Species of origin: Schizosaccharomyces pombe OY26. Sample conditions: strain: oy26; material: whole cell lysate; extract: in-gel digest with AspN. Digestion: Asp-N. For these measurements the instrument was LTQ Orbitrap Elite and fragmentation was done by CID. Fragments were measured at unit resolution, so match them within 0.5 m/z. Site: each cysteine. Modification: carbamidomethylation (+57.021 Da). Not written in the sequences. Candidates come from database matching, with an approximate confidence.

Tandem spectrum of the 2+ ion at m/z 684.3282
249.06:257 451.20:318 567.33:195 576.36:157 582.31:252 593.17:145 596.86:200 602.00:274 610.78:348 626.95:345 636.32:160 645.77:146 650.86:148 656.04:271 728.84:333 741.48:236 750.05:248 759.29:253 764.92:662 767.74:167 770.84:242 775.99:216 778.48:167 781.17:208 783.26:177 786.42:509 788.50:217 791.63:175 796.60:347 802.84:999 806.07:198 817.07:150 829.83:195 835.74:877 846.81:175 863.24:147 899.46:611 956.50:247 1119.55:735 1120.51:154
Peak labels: y2 +TE 249.06, y5 +LGY 582.31, y11^2 576.36, b8 786.42, b9 +L 899.46, b10 +G 956.50, b11 +Y 1119.55, b12^2 +T 610.78, y4-H2O 451.20, y11-H2O^2 567.33, b11 M+1 1120.51
Candidates, best first:
1. SEGPMKGVLGYTE [99%]
Molecular formula: C59H94N14O21S; Intensity explained: 32%; Bonds covered: 6 of 12; Peptide ends: one end was not made by the enzyme; Order taken from the database: S1-E2, G3-V8